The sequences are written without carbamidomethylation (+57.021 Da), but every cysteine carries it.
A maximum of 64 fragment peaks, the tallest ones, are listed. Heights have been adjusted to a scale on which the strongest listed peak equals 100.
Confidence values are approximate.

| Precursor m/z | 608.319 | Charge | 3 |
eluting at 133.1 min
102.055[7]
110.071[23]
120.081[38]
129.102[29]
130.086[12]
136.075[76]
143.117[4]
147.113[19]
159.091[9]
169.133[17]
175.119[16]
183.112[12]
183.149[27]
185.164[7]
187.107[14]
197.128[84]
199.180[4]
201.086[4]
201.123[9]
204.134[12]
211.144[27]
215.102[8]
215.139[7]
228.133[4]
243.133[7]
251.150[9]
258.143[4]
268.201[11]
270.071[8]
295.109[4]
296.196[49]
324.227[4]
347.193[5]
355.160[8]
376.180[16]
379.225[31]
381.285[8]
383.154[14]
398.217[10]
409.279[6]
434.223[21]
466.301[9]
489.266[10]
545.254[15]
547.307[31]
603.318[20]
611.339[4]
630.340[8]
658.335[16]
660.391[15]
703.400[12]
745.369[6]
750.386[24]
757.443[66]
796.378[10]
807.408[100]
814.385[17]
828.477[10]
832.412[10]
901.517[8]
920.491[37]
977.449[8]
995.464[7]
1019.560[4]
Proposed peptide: no reliable match
Neutral mass: 1821.935 Da

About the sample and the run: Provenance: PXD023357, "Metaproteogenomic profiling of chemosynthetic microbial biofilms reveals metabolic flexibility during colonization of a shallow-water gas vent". Sample conditions: organism: microbial mat metagenome (Epsilon- and Gammaproteobacteria); material: filamentous microbial biofilm; setting: shallow-water marine gas vent, about 3 m depth; extract: total protein, Laemmli buffer and urea, in-gel trypsin digest; method: label-free nanoLC-MS/MS, C18, Q Exactive HF, data-dependent acquisition. The digestion used trypsin.